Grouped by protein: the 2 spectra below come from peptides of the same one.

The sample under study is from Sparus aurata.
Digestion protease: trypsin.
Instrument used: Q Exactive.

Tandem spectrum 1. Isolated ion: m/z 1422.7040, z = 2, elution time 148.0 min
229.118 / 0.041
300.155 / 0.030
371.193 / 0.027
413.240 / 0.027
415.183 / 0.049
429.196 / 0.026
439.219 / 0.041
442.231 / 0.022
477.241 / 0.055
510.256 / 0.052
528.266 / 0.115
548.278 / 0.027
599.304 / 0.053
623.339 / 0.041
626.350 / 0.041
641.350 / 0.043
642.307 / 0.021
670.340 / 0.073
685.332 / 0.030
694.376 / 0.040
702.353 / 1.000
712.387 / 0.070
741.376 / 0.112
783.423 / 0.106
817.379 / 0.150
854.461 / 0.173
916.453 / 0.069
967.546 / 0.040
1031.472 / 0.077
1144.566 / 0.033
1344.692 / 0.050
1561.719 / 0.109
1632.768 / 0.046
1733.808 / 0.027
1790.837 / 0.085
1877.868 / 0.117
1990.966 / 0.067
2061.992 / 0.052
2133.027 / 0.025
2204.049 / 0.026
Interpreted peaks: 477.24 [y4], 548.28 [y5], 702.35 [y7], 817.38 [y8], 916.45 [y9], 1031.47 [y10], 1144.57 [y11], 1561.72 [y15], 1632.77 [y16], 1733.81 [y17], 1790.84 [y18], 1877.87 [y19], 1990.97 [y20], 2061.99 [y21], 2133.03 [y22], 2204.05 [y23], 229.12 [b2], 528.27 [b5], 641.35 [b6], 712.39 [b7], 783.42 [b8], 854.46 [b9], 967.55 [b10], 685.33 [y7-NH3], 439.22 [b4-H2O], 510.26 [b5-H2O], 623.34 [b6-H2O], 694.38 [b7-H2O], 300.16 [internal IDA], 371.19 [internal DAIA], 413.24 [internal IDAI]
Putative peptide: EVIDAIAAAISGTAGC[Carbamidomethyl]SLLDVDPGASTNR (secure, 99%)

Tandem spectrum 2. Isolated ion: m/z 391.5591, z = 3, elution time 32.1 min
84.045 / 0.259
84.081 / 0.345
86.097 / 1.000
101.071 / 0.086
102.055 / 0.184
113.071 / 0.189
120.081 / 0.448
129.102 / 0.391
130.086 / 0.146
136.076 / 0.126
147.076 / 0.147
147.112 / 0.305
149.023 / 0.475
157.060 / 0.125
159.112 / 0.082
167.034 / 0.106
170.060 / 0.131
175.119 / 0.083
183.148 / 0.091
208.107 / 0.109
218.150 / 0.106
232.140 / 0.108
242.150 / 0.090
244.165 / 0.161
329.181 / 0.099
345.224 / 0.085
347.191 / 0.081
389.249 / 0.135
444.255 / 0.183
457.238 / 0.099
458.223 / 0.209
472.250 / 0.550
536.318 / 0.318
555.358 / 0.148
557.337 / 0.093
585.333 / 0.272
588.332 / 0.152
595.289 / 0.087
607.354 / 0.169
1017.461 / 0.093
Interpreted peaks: 147.11 [y1], 218.15 [y2], 347.19 [y3], 588.33 [y5], 472.25 [b4], 585.33 [b5], 129.10 [y1-H2O], 130.09 [y1-NH3], 329.18 [y3-H2O], 457.24 [y4-H2O], 458.22 [y4-NH3], 120.08 [b2-NH3 2+], 444.26 [a4], 557.34 [a5], 242.15 [internal LQ], 84.05 [imm E-H2O], 84.08 [imm K-NH3], 86.10 [imm L/I], 101.07 [imm Q], 102.06 [imm E]
Putative peptide: RVSELLQEAK (secure, 99%)

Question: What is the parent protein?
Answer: Formimidoyltransferase-cyclodeaminase (FTCD, A0A671YZ77).

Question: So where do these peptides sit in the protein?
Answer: EVIDAIAAAISGTAGCSLLDVDPGASTNR (18-46), RVSELLQEAK (516-525).

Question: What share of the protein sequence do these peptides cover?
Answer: 39 of 539 residues covered (7%).